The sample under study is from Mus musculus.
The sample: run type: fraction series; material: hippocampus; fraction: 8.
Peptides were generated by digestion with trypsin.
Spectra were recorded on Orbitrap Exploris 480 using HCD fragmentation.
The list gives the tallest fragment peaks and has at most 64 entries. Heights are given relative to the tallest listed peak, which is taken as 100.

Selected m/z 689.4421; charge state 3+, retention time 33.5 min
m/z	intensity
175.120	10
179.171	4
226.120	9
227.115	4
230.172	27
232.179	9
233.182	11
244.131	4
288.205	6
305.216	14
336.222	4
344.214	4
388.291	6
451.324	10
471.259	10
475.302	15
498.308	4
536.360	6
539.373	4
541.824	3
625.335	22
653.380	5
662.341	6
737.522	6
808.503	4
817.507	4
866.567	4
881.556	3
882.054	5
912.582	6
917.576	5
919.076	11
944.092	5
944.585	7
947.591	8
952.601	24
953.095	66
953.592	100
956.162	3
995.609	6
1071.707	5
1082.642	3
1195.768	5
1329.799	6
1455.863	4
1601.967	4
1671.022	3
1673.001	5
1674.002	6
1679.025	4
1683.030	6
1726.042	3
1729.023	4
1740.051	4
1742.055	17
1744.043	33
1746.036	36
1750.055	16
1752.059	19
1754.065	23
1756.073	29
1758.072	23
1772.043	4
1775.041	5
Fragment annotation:
intact tag	305.216
y1	451.324
b3++	498.308
y4++	536.360
b4++	541.824
b1	737.522
b6++	808.503
b2	866.567
b3	995.609
y4	1071.707
b4	1082.642
y6	1329.799
Plausible peptides:
1. [TMTpro]-K[TMTpro]EESTK[TMTpro]K[TMTpro] - 90%
Monoisotopic mass: 2065.2889 Da | Mass error: +7.5 ppm | Share of listed intensity explained: 10% | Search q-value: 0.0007 | From protein: Microtubule-associated protein 1B (Map1b, P14873) | Residues: 759-765 | Observed mass: 2065.304 Da